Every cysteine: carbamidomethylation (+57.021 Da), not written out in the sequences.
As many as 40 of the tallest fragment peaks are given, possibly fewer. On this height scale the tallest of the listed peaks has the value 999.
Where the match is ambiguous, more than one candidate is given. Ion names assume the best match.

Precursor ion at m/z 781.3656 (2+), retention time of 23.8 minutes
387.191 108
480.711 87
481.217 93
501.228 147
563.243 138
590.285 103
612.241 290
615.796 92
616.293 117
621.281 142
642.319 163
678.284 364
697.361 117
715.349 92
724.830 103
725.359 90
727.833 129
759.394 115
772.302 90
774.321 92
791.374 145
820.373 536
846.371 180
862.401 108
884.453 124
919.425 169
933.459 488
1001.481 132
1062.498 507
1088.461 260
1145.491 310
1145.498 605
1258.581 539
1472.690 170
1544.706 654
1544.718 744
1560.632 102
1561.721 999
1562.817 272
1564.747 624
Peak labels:
- y9, 884.453
- b5, 678.284
- b7 +PA, 846.371
- b8^2 +N, 480.711
- b9 +Q, 1088.461
- b10 +G, 1145.498
- b11 +I, 1258.581
- b13 +VD, 1472.690
- b11-17^2, 621.281
- b13-18^2, 727.833
- prec, 1561.721
- b8^2 M+1, 481.217
Best candidate: RYDQDPANQGIVDA
P(correct): 99%
Other possibilities: nothing close
Modifications: none; Precursor error: -0.1 ppm; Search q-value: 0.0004; Termini: one end was not made by the enzyme; Stretches of unproven order: R1-D5, P6-A7, V12-D13

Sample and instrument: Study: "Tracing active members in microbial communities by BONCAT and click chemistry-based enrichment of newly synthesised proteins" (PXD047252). Species listed for the study: Saccharomyces cerevisiae and Escherichia coli str. K-12 substr. W3110. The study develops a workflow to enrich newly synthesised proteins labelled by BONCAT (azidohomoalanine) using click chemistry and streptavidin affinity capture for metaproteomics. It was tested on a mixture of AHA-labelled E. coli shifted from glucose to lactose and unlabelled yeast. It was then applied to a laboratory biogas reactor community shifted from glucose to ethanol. Experimental condition: extract: newly synthesised protein eluate (amino acid-blocked streptavidin beads). The enzyme used for digestion was trypsin. The mass spectrometer was Bruker Daltonics timsTOF series.